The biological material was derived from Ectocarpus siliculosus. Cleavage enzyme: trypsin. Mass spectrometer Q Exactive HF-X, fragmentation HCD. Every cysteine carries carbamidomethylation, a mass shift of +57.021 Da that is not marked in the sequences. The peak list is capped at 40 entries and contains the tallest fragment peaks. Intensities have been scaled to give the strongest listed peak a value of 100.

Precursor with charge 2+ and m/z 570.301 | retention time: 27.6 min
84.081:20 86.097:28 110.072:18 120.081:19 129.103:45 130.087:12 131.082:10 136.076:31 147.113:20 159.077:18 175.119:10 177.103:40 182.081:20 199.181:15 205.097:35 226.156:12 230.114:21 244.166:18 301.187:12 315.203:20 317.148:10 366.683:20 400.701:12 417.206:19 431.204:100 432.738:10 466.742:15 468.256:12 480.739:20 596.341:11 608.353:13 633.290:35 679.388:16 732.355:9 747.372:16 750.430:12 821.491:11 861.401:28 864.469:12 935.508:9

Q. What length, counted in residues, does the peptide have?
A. Residue count: 12.

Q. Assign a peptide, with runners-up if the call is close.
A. GFANAAHAVGPK
P(correct): 0.99
Close rivals: none

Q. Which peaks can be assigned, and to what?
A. 84.081 = immonium K-NH3; 110.072 = immonium H; 120.081 = immonium F; 129.103 = y1-H2O; 130.087 = y1-NH3; 147.113 = y1; 177.103 = a2; 205.097 = b2; 226.156 = y2-H2O; 244.166 = y2; 301.187 = y3; 432.738 = y9++; 468.256 = y10++; 608.353 = y6; 679.388 = y7; 750.430 = y8; 864.469 = y9; 935.508 = y10